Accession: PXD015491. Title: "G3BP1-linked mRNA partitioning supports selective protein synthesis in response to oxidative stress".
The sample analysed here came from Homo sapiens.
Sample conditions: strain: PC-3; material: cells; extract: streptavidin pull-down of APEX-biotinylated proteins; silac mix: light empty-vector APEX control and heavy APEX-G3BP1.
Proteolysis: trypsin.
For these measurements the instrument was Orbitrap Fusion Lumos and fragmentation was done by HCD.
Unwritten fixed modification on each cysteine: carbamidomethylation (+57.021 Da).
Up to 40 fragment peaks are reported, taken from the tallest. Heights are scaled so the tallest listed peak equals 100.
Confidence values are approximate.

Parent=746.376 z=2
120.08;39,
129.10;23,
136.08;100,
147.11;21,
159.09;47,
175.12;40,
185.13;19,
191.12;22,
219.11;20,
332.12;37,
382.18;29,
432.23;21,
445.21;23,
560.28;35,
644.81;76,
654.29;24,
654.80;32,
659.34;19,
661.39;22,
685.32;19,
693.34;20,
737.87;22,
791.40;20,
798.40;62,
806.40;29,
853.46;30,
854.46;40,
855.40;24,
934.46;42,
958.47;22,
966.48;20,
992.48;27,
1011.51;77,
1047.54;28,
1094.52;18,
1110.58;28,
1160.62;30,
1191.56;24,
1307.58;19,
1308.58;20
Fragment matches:
ion	m/z
F immonium	120.08
Y immonium	136.08
y1+	185.13
a2+	191.12
b2+	219.11
b3+	382.18
y5+	685.32
parent-NH3++	737.87
y6+	798.40
y8+	1011.51
y9+	1110.58
Best hit: AFYVNVLNEEQR(+10.01)
Estimated confidence: high, 99%
Calculated monoisotopic mass: 1490.7393 Da; Bonds covered: 6 of 11; Measured neutral mass: 1490.737 Da; Order not fixed by the main ion series: A1-F2, N5-V6, N8-Q11